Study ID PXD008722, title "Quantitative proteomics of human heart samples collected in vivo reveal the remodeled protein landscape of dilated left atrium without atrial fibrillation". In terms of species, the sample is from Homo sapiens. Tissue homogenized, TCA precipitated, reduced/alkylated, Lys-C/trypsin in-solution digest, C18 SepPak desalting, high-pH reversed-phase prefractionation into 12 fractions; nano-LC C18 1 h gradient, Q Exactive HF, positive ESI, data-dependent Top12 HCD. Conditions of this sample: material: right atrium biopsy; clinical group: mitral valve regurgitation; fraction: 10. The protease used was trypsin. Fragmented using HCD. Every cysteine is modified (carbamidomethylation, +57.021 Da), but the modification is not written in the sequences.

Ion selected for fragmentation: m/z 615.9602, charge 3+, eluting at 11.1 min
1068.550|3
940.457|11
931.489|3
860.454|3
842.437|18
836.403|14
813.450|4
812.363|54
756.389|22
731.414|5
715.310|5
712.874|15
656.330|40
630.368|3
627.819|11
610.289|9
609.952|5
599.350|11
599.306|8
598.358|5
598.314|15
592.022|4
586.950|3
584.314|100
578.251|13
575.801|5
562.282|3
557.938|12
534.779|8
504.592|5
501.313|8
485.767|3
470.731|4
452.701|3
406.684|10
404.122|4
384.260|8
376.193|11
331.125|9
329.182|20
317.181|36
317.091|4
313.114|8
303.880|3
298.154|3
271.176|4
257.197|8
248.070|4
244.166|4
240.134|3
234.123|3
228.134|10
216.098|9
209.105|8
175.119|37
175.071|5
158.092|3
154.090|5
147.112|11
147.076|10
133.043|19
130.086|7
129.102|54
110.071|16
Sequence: SSCSIGWKKPHSDGGSR - 99%
Modified residues: only the fixed ones
Explained intensity: 47%
Bonds covered: 13 of 16
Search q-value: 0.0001
From protein: Titin (TTN, Q8WZ42)
Observed mass: 1844.859 Da
Residues whose order the peaks leave open: S12-D13, G14-S16
Marked peaks: 812.363: y(8) | 656.330: y(12)(2+) | 175.119: y(1) | 756.389: y(14)(2+) | 133.043: imm C(cam) | 110.071: imm H | 712.874: y(13)(2+) | 836.403: y(15)(2+) | 578.251: y(6) | 557.938: y(15)(3+) | 940.457: y(9) | 627.819: y(11)(2+) | 376.193: y(4) | 147.076: a(2) | 406.684: y(8)(2+) | 610.289: precursor-NH3(3+) | 257.197: internal-KK | 534.779: y(10)(2+) | 175.071: b(2) | 609.952: precursor-H2O(3+) | 504.592: y(14)(3+) | 715.310: y(7) | 317.091: b(3)-H2O | 404.122: b(4)-H2O | 248.070: internal-SC | 470.731: y(9)(2+) | 158.092: y(1)-NH3 | 1068.550: y(10) | 586.950: y(16)(3+)